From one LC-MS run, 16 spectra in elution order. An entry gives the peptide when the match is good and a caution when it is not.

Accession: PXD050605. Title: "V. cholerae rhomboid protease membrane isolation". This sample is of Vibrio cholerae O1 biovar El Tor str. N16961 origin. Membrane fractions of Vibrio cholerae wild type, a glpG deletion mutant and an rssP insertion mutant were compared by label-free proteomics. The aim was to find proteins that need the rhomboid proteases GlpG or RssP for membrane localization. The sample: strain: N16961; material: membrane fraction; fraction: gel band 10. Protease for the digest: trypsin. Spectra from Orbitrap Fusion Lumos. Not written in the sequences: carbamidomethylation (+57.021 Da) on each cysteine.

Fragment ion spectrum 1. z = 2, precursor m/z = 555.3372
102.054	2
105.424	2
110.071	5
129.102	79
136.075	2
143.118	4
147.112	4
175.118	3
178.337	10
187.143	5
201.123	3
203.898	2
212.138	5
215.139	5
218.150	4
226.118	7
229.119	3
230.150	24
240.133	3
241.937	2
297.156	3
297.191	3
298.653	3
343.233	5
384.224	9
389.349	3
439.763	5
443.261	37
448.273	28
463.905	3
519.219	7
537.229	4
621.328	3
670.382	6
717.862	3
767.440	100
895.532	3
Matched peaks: y1 +K at 147.112; y2 +A at 218.150; y4 +PQ at 443.261; y7 +GAV at 670.382; y8 +P at 767.440; y8++ at 384.224; y9 +K at 895.532; y9++ at 448.273; b2 +LT at 215.139; b3 +K at 343.233; y1-H2O at 129.102; y2-NH3 at 201.123; y9-NH3++ at 439.763; a2 at 187.143; int. TK-H2O at 212.138; int. PQ at 226.118; int. TK at 230.150; int. PQA at 297.156
Candidate: LTKPGAVPQAK, confident, 99%
Calculated monoisotopic mass: 1108.6604 Da
Error: -0.5 ppm
Bond coverage: 6 of 10
Observed mass: 1108.660 Da

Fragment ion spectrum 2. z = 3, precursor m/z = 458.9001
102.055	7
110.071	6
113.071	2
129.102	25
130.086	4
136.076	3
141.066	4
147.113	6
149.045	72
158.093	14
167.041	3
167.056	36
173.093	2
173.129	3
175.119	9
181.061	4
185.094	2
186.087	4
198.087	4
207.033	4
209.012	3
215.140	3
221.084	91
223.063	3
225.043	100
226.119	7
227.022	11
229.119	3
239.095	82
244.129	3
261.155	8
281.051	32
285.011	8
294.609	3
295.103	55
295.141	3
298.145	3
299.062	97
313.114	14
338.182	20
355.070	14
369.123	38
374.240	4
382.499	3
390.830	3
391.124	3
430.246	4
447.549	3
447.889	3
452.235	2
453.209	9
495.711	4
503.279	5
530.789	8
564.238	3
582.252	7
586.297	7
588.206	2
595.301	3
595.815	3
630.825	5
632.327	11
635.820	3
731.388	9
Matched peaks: y1 +K at 147.113; y2 +N at 261.155; y3 +L at 374.240; y4 +E at 503.279; y5 +E at 632.327; y6 +V at 731.388; y7++ +K at 430.246; y9++ +SN at 530.789; y10++ +E at 595.301; y11++ +A at 630.825; b2 +NA at 186.087; y1-H2O at 129.102; y1-NH3 at 130.086; y2-NH3 at 244.129; y10-H2O++ at 586.297; a2 at 158.093; immonium E at 102.055
Candidate: NAESNKVEELNK, fairly confident, 90%
Calculated monoisotopic mass: 1373.6787 Da
Error: -0.1 ppm
Bond coverage: 10 of 11
Observed mass: 1373.678 Da

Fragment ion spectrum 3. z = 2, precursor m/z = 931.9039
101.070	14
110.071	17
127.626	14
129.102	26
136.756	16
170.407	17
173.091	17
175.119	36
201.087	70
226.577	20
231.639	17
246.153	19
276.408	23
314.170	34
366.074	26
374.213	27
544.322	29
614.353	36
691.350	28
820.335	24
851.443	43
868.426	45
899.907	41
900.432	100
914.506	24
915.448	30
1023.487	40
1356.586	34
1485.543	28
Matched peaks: y1 +R at 175.119; y2 +A at 246.153; y3 +Q at 374.213; y5 +GL at 544.322; y6 +M(+15.99) at 691.350; y8 +SH at 915.448; b2 +AE at 201.087; b3 +I at 314.170; y8-CH4SO at 851.443; y13-CH4SO at 1356.586; a2 at 173.091; precursor-CH4SO++ at 899.907; immonium Q at 101.070; immonium H at 110.071
Candidate: AEIEGEM(+15.99)GDSHM(+15.99)GLQAR, confident, 99%
Calculated monoisotopic mass: 1861.7935 Da
Error: -0.1 ppm
Bond coverage: 8 of 16
Observed mass: 1861.793 Da

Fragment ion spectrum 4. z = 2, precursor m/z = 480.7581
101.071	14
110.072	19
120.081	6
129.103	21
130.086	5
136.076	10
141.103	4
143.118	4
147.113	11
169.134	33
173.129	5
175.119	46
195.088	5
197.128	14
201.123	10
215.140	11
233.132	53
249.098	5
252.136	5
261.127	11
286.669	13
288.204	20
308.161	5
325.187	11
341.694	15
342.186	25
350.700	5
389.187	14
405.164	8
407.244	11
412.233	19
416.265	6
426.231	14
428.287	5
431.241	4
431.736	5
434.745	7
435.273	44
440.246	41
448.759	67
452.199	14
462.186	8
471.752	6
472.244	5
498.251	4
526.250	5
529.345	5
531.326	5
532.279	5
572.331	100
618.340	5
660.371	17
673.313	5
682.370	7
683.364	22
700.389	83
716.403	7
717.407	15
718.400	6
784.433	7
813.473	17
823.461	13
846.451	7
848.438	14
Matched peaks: y1 +R at 175.119; y2 +I at 288.204; y3 +F at 435.273; y4 +H at 572.331; y4++ at 286.669; y5 +Q at 700.389; y5++ at 350.700; y6 +L at 813.473; y6++ at 407.244; b2 +M(+15.99)L at 261.127; b3 +Q at 389.187; b4 +H at 526.250; b5 +F at 673.313; y5-NH3 at 683.364; y5-NH3++ at 342.186; b2-CH4SO at 197.128; b3-CH4SO at 325.187; a2 at 233.132; a4 at 498.251; precursor-CH4SO++ at 448.759; precursor-H2O++ at 471.752; precursor-NH3++ at 472.244; immonium Q at 101.071; immonium H at 110.072; immonium F at 120.081
Candidate: M(+15.99)LQHFIR, confident, 99%
Calculated monoisotopic mass: 959.5011 Da
Error: +0.6 ppm
Bond coverage: 6 of 6
Observed mass: 959.502 Da

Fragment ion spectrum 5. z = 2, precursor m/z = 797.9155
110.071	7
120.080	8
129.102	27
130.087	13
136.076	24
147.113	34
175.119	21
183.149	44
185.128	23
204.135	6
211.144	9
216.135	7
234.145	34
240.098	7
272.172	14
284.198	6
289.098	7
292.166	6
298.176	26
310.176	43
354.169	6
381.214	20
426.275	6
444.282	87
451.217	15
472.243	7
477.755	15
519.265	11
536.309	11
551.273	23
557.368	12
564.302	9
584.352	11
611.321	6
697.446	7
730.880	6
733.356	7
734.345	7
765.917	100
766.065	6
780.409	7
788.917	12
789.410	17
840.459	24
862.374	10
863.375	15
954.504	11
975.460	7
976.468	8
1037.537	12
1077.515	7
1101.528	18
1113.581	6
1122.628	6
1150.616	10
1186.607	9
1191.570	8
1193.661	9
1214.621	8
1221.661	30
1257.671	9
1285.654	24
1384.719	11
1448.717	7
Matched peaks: y1 +K at 147.113; y2 +Y at 310.176; y3 +A at 381.214; b2 +IA at 185.128; b3 +V at 284.198; b8 at 840.459; b9 +N at 954.504; b9++ at 477.755; b10 +M(+15.99) at 1101.528; b10++ at 551.273; b11 +L at 1214.621; b12 +A at 1285.654; b13 +Y at 1448.717; y1-H2O at 129.102; y1-NH3 at 130.087; y2-H2O at 292.166; b10-CH4SO at 1037.537; b11-CH4SO at 1150.616; b12-CH4SO at 1221.661; b13-CH4SO at 1384.719; a12 at 1257.671; precursor-CH4SO++ at 765.917; precursor-H2O++ at 788.917; precursor-NH3++ at 789.410; immonium Y at 136.076
Candidate: IAVADRVDNM(+15.99)LAYK, leaning, 70% or LAVADRVDNM(+15.99)LAYK, doubtful, 30%
The I/L forms fit the peaks equally well.
Observed mass: 1593.816 Da

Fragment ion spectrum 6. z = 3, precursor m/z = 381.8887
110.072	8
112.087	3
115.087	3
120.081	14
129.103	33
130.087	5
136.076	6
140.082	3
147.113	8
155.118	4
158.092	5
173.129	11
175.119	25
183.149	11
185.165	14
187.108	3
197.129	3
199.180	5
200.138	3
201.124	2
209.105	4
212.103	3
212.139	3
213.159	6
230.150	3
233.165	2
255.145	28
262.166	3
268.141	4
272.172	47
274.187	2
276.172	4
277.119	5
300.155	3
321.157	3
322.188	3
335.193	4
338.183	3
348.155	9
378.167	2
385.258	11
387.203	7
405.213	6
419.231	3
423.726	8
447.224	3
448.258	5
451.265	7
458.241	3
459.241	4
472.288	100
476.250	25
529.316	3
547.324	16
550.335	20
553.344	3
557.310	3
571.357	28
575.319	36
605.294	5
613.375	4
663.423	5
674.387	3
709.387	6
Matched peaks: y1 +K at 147.113; y3 +ST at 335.193; y6 +FNI at 709.387; y7++ +H at 423.726; y8++ +A at 459.241; y1-H2O at 129.103; y1-NH3 at 130.087; y2-H2O at 230.150; a2 at 199.180; immonium H at 110.072; immonium F at 120.081
Candidate: LLAHFNISTK, fairly confident, 90%
Calculated monoisotopic mass: 1142.6448 Da
Error: -0.5 ppm
Bond coverage: 5 of 9
Observed mass: 1142.644 Da
Likely co-fragmented peptide: KFEAVVSIPR (3+, m/z 382.56): y1 at 175.119; y2 at 272.172; b2 at 276.172; y3 at 385.258; b3 at 405.213; y4 at 472.288; b4 at 476.250; y5 at 571.357; b5 at 575.319; b6 at 674.387

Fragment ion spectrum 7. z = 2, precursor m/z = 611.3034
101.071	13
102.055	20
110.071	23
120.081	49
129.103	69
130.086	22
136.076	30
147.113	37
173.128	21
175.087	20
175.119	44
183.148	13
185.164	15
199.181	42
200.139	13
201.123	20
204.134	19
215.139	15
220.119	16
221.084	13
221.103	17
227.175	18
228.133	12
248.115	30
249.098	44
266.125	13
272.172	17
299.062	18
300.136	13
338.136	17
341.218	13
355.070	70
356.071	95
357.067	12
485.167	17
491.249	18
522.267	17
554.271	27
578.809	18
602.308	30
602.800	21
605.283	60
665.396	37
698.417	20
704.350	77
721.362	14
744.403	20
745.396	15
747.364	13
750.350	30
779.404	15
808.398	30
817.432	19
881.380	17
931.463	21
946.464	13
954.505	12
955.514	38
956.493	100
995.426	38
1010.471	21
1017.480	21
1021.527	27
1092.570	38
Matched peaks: y1 +K at 147.113; y7 at 750.350; y8 +M at 881.380; y9 +N at 995.426; b2 +LL at 227.175; b3 +N at 341.218; y1-H2O at 129.103; y1-NH3 at 130.086; y2-H2O at 200.139; y2-NH3 at 201.123; a2 at 199.181; immonium E at 102.055
Candidate: LLNMMENSAAK, fairly confident, 90%
Calculated monoisotopic mass: 1220.5893 Da
Error: +2.4 ppm
Bond coverage: 4 of 10
Observed mass: 1220.592 Da

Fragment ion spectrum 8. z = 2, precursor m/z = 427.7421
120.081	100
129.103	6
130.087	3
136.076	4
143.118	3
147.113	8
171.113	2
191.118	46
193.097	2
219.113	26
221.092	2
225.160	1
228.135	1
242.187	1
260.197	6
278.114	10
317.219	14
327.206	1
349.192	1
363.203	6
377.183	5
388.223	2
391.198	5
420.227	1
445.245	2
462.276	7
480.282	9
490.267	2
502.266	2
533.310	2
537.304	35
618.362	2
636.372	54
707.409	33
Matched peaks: y1 +K at 147.113; y2 +L at 260.197; y3 +G at 317.219; y4 +Y at 480.282; y5 +G at 537.304; y6 +V at 636.372; y7 +A at 707.409; b2 +FA at 219.113; y1-H2O at 129.103; y1-NH3 at 130.087; y2-H2O at 242.187; a2 at 191.118; int. AV-CO at 143.118; int. AV at 171.113; int. GY-CO at 193.097; int. GY at 221.092; int. AVG at 228.135; int. GYG at 278.114; int. VGYG at 377.183; int. AVGY at 391.198; immonium F at 120.081; immonium Y at 136.076
Candidate: FAVGYGLK, confident, 99%
Calculated monoisotopic mass: 853.4698 Da
Error: -0.2 ppm
Bond coverage: 7 of 7
Observed mass: 853.470 Da

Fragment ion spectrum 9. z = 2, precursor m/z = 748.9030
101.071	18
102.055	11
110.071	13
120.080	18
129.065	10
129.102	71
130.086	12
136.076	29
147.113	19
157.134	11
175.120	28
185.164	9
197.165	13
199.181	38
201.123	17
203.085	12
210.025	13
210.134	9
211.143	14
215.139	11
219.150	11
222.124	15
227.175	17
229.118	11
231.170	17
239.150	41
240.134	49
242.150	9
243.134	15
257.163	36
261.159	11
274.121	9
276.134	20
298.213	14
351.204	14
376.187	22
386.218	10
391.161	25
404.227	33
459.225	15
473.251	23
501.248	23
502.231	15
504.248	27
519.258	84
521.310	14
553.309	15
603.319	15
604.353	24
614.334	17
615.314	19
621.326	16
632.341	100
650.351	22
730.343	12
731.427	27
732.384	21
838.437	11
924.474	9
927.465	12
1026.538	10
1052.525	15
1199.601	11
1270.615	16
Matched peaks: y1 +K at 147.113; y2 +N at 261.159; y9 at 924.474; y11 +GA at 1052.525; y12 +F at 1199.601; y13 +A at 1270.615; b2 +II at 227.175; b3 +A at 298.213; y1-H2O at 129.102; y1-NH3 at 130.086; a2 at 199.181; immonium F at 120.080
Candidate: IIAFGASTSSTSINK, fairly confident, 90%
Calculated monoisotopic mass: 1495.7882 Da
Error: +2.2 ppm
Bond coverage: 6 of 14
Observed mass: 1495.791 Da

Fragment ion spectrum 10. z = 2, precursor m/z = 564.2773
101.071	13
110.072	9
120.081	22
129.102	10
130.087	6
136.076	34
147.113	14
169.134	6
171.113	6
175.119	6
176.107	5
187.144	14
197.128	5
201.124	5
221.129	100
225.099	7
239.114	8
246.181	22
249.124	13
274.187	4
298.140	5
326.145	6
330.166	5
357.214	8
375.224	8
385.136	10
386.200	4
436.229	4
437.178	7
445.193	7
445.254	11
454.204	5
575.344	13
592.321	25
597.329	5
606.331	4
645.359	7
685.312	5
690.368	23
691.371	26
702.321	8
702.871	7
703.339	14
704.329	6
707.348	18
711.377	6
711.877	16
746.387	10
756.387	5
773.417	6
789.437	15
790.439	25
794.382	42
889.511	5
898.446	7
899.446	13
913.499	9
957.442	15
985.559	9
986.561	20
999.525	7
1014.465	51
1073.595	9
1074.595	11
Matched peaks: y1 +R at 175.119; y4 +GVN at 445.254; y5 +F at 592.321; y6 +D at 707.348; y7 +S at 794.382; y8 +Y at 957.442; y9 +G at 1014.465; b2 +IG at 171.113; immonium F at 120.081; immonium Y at 136.076
Candidate: IGYSDFGVNR, confident, 99%
Calculated monoisotopic mass: 1126.5407 Da
Error: -0.6 ppm
Bond coverage: 7 of 9
Observed mass: 1126.540 Da
Likely co-fragmented peptide: TFQTHSPVVDSIEVK (3+, m/z 562.96): y1 at 147.113; y2 at 246.181; b2 at 249.124; y3 at 375.224; y5 at 575.344; y6 at 690.368; b6 at 702.321; y7 at 789.437; b8 at 898.446; y9 at 985.559

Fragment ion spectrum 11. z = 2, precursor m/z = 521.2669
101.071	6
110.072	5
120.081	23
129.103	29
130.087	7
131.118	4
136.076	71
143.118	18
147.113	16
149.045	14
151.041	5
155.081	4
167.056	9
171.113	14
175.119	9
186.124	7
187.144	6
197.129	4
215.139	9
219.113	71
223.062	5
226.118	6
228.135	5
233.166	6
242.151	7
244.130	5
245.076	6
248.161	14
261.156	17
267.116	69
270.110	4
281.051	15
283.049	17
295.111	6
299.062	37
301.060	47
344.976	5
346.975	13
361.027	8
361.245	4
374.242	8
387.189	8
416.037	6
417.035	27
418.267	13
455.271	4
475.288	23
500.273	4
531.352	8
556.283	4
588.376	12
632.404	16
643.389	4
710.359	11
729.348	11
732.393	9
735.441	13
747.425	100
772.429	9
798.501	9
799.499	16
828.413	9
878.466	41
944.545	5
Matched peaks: y1 +K at 147.113; y2 +T at 248.161; y3 +L at 361.245; y4 +G at 418.267; y5 +L at 531.352; y6 +T at 632.404; y7 +D at 747.425; y8 +M at 878.466; b2 +YM at 295.111; y1-H2O at 129.103; y1-NH3 at 130.087; a2 at 267.116; int. DTLG at 387.189; immonium Y at 136.076
Candidate: YMDTLGLTK, confident, 99%
Calculated monoisotopic mass: 1040.5212 Da
Error: -1.9 ppm
Bond coverage: 8 of 8
Observed mass: 1040.519 Da
Likely co-fragmented peptide: VAEGKDEVFITLNK (3+, m/z 521.62): b2 at 171.113; y2 at 261.156; y3 at 374.242; y4 at 475.288; y5 at 588.376; y6 at 735.441; b8 at 828.413

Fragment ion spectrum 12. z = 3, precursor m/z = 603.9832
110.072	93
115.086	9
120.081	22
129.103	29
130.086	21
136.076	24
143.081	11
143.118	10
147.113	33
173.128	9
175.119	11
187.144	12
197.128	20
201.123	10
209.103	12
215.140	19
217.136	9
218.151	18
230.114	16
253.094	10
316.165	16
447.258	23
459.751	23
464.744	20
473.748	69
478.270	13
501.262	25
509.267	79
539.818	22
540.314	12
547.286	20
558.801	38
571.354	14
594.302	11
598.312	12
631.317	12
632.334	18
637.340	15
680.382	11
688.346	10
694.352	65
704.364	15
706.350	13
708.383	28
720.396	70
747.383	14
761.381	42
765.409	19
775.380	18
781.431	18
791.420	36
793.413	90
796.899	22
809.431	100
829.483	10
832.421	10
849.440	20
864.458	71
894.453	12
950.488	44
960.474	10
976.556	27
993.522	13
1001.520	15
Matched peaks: y1 +K at 147.113; y2 +A at 218.151; y6 at 547.286; y7 +F at 694.352; y8 +V at 793.413; y9 +A at 864.458; y10 +H at 1001.520; y10++ at 501.262; b5 at 637.340; b6 +A at 708.383; b7 +T at 809.431; b8++ +H at 473.748; b9++ +A at 509.267; b10++ +V at 558.801; b11++ +F at 632.334; b13++ +SG at 704.364; b14++ +N at 761.381; b15++ +A at 796.899; b16++ +A at 832.421; y1-H2O at 129.103; y1-NH3 at 130.086; y2-NH3 at 201.123; b2-NH3++ at 120.081; b7-H2O at 791.420; b8-H2O++ at 464.744; a7 at 781.431; precursor-NH3+++ at 598.312; int. AA-CO at 115.086; int. AA at 143.081; int. HA at 209.103; immonium H at 110.072; immonium Y at 136.076
Candidate: RVFAYATHAVFSGNAAK, confident, 99%
Calculated monoisotopic mass: 1808.9322 Da
Error: -2.4 ppm
Bond coverage: 11 of 16
Observed mass: 1808.928 Da

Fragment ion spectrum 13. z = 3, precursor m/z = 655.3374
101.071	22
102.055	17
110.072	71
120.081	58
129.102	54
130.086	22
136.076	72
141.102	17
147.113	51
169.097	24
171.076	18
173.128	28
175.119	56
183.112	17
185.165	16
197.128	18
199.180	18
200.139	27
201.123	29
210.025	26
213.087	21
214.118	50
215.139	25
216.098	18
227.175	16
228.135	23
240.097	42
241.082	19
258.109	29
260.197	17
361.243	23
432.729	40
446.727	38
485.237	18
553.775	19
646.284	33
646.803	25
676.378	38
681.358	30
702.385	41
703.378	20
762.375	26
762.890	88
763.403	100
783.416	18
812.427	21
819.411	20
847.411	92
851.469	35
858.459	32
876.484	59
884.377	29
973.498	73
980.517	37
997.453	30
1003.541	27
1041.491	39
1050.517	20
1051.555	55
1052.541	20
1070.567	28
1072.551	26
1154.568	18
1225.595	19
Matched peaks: y1 +R at 175.119; y6 at 702.385; y8 +GV at 858.459; y9 +D at 973.498; y10 +V at 1072.551; y15++ at 783.416; b9++ at 446.727; b11++ +VD at 553.775; int. GVG at 214.118; immonium E at 102.055; immonium H at 110.072; immonium F at 120.081
Candidate: FGGHIVSGHVDGVGEIVER, fairly confident, 90%
Calculated monoisotopic mass: 1962.9912 Da
Error: -0.4 ppm
Bond coverage: 6 of 18
Observed mass: 1962.990 Da

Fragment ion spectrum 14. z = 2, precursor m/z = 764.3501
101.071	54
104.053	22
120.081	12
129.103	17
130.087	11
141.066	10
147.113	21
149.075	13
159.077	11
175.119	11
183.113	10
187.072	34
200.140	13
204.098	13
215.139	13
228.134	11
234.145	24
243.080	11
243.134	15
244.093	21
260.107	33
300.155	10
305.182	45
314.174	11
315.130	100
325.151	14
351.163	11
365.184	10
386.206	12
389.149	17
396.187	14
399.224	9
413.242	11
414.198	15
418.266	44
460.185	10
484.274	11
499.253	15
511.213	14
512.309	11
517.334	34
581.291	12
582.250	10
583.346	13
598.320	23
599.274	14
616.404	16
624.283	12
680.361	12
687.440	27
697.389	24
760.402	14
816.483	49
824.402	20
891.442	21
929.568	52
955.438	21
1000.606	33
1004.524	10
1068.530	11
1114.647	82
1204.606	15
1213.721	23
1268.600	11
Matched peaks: y1 +K at 147.113; y3 +M(+15.99)A at 365.184; y5 +MQ at 624.283; y7 +SL at 824.402; y8 +M at 955.438; y9 +L at 1068.530; y11 +EA at 1268.600; b2 +MQ at 260.107; b3 +E at 389.149; b4 +A at 460.185; y1-H2O at 129.103; y1-NH3 at 130.087; y2-H2O at 200.140; y7-CH4SO at 760.402; y8-CH4SO at 891.442; y9-CH4SO at 1004.524; y11-CH4SO at 1204.606; b2-NH3 at 243.080; immonium Q at 101.071; immonium M at 104.053
Candidate: MQEALMSLMQM(+15.99)AK, fairly confident, 85%
Calculated monoisotopic mass: 1526.6965 Da
Error: -7.1 ppm
Bond coverage: 8 of 12
Observed mass: 1526.686 Da
Likely co-fragmented peptide: ADQVNALEAVVIASK (2+, m/z 764.42): b2 at 187.072; y2 at 234.145; y3 at 305.182; b3 at 315.130; b4 at 414.198; y4 at 418.266; y5 at 517.334; b6 at 599.274; y6 at 616.404; y7 at 687.440; y8 at 816.483; y9 at 929.568; y10 at 1000.606; y11 at 1114.647; y12 at 1213.721

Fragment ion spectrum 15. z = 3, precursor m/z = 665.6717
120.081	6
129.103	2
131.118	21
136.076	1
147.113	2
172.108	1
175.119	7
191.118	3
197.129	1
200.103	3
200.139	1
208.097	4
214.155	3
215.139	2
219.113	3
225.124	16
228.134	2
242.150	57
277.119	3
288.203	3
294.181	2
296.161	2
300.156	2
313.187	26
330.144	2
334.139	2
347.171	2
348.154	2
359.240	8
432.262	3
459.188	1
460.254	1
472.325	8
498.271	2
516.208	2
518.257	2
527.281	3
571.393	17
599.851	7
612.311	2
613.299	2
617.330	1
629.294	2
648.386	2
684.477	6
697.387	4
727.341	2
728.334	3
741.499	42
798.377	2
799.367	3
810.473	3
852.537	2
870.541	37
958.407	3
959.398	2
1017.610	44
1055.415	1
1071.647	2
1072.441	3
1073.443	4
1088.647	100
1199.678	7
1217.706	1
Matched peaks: y1 +K at 147.113; y2 +F at 294.181; y4 +GF at 498.271; y5 +N at 612.311; y6 +D at 727.341; y7 +A at 798.377; y8 +C at 958.407; y9 +N at 1072.441; b3 +IEG at 300.156; b5 +VQ at 527.281; b7 +IG at 697.387; b8 +L at 810.473; y1-H2O at 129.103; y9-NH3 at 1055.415; b2-H2O at 225.124; a2 at 215.139; immonium F at 120.081
Candidate: IEGVQIGLINCADNGFFK, tentative, 45% or IEGVQIGLLNCADNGFFK, tentative, 45%
The I/L forms fit the peaks equally well.
Observed mass: 1993.993 Da
Likely co-fragmented peptide: LQAFEGIVIAIR (2+, m/z 665.40): y1 at 175.119; b2 at 242.150; y2 at 288.203; b3 at 313.187; y3 at 359.240; b4 at 460.254; y4 at 472.325; y5 at 571.393; y6 at 684.477; y7 at 741.499; y8 at 870.541; y9 at 1017.610; y10 at 1088.647

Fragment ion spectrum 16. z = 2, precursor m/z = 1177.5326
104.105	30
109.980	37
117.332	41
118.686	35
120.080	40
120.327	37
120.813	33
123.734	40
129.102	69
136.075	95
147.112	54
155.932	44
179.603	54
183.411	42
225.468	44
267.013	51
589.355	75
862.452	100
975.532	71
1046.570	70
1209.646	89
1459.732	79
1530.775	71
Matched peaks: y1 +K at 147.112; y5 at 589.355; y8 +SAD at 862.452; y9 +L at 975.532; y10 +A at 1046.570; y11 +Y at 1209.646; y13 +SY at 1459.732; y14 +A at 1530.775; y1-H2O at 129.102; immonium Y at 136.075
Candidate: ESYDEAEASYYALSADIESLK, fairly confident, 90%
Calculated monoisotopic mass: 2353.0485 Da
Error: +0.9 ppm
Bond coverage: 8 of 20
Observed mass: 2353.051 Da